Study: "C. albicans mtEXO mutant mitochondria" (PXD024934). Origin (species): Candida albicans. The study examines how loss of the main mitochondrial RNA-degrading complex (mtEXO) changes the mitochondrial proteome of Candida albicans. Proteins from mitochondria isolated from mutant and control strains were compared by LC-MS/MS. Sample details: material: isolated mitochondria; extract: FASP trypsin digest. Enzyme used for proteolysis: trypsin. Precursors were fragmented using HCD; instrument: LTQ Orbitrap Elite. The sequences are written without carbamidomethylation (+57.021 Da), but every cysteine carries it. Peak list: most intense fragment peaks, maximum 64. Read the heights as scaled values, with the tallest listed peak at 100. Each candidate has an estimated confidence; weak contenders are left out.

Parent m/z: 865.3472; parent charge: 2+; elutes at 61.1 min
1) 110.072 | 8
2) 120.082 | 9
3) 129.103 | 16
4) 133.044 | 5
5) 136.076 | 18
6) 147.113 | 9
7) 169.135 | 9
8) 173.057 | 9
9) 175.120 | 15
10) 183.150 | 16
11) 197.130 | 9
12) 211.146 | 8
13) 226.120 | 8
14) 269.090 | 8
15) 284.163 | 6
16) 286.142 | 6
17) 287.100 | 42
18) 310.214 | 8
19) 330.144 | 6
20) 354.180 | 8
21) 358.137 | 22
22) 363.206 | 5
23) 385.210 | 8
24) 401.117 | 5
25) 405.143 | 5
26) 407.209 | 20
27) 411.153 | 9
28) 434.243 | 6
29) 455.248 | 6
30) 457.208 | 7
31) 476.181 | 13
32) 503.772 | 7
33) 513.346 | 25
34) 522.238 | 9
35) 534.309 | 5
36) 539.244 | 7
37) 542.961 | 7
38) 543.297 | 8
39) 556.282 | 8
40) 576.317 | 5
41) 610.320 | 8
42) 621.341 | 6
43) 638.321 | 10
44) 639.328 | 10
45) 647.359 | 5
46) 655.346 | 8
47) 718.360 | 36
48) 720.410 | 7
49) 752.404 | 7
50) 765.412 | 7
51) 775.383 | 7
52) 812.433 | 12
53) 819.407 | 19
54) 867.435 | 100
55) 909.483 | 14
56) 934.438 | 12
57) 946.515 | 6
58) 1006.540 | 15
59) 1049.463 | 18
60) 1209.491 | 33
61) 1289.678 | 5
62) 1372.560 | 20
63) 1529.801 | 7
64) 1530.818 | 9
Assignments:
imm C(cam)	133.044
imm Y	136.076
b2	173.057
y1	175.120
b3-H2O	269.090
b3	287.100
a4	330.144
b4	358.137
y3	407.209
y4	522.238
y6	718.360
y7	819.407
y8	934.438
y9	1049.463
y10	1209.491
y11	1372.560
Suggested sequence: DGNAYCDDTPVDTMR
Reliability: 99%
Chemical formula: C68H104N20O29S2; Calculated mass: 1728.6719 Da; Error: +4.6 ppm; Intensity explained: 37%; Cleavages seen: 11 of 14; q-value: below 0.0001; Source protein: glutamate--tRNA ligase (GUS1, A0A1D8PQL8); Organism: Candida albicans; Order taken from the database: D1-G2, P10-V11, T13-M14